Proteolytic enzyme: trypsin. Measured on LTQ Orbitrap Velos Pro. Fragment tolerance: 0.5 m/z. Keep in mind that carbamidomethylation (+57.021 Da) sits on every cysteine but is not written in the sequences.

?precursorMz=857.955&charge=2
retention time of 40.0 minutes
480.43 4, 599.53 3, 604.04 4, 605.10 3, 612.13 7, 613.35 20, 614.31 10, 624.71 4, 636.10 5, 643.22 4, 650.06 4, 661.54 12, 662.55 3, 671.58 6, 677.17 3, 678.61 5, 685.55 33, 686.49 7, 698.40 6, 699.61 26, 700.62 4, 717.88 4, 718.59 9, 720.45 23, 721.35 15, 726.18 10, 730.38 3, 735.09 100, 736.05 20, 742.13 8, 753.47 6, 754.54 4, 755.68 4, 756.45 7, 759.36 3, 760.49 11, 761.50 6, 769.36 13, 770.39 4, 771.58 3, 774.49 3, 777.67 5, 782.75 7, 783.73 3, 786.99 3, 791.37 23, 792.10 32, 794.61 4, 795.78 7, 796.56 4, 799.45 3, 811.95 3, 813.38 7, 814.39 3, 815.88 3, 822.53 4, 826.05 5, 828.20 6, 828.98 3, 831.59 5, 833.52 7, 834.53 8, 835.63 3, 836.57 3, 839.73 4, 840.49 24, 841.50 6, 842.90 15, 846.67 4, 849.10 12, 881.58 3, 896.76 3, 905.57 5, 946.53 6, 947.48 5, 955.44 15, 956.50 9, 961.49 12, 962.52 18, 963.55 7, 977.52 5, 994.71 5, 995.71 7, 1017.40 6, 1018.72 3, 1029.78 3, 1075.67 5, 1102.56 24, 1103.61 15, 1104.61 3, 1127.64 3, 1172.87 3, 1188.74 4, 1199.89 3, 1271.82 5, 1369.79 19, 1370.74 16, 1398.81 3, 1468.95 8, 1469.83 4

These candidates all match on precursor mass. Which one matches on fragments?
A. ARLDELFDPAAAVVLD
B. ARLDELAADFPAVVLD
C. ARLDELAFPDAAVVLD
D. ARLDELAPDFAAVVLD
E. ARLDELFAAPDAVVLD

B, which is ARLDELAADFPAVVLD. Ion types: b and y; matched: 12 for A, 17 for B, 13 for C, 13 for D and 11 for E.

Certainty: 0.99
Assignments: 613.35 = y6, 760.49 = y7, 946.53 = y9, 698.40 = b6, 769.36 = b7, 840.49 = b8, 955.44 = b9, 1102.56 = b10, 1369.79 = b13, 685.55 = b13++, 735.09 = b14++, 849.10 = precursor-H2O++, 614.31 = y6 isotope, 761.50 = y7 isotope, 770.39 = b7 isotope, 841.50 = b8 isotope, 956.50 = b9 isotope, 1103.61 = b10 isotope, 1370.74 = b13 isotope